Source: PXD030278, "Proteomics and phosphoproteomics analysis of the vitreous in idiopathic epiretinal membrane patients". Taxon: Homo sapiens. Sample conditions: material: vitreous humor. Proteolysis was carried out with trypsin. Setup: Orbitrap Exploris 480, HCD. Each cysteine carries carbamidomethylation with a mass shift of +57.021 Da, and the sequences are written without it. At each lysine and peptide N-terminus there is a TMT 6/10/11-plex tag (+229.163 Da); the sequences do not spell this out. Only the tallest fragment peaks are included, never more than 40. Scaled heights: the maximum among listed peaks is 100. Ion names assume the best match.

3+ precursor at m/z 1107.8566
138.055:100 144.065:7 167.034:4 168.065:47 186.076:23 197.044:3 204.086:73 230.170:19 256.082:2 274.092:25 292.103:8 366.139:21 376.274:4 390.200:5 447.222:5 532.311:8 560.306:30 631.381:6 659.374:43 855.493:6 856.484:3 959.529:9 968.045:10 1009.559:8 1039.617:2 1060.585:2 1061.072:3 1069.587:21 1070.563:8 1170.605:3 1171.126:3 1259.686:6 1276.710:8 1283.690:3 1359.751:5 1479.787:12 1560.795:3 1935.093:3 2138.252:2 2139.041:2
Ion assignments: 138.06 is ox HexNAc fragment; 144.07 is ox HexNAc fragment; 168.07 is ox HexNAc-2H2O; 186.08 is ox HexNAc-H2O; 204.09 is ox HexNAc; 230.17 is tag ion; 274.09 is ox NeuAc-H2O; 292.10 is ox NeuAc; 366.14 is ox HexHexNAc; 376.27 is y1; 390.20 is b1; 447.22 is b2; 532.31 is a3; 560.31 is b3; 631.38 is a4; 659.37 is b4; 855.49 is b6; 968.05 is Y0^2; 1039.62 is b8; 1069.59 is Y1^2; 1171.13 is Y2^2; 1259.69 is y9-NH3; 1276.71 is y9; 1935.09 is Y0
Candidates, best first: {"CGLVPVLAENYN[Glycan:HexNAc3Hex3NeuAc1]K": "probable"}
Monoisotopic mass: 3320.5621 Da | Precursor error: -4.3 ppm | Matched intensity: 87% | Cleavages seen: 7 of 12 | Source protein: Serotransferrin (TF, P02787) | Protein positions: 421-433 | Species: Homo sapiens | Observed mass: 3320.548 Da | Order taken from the database: P5-V6, L7-A8, E9-N12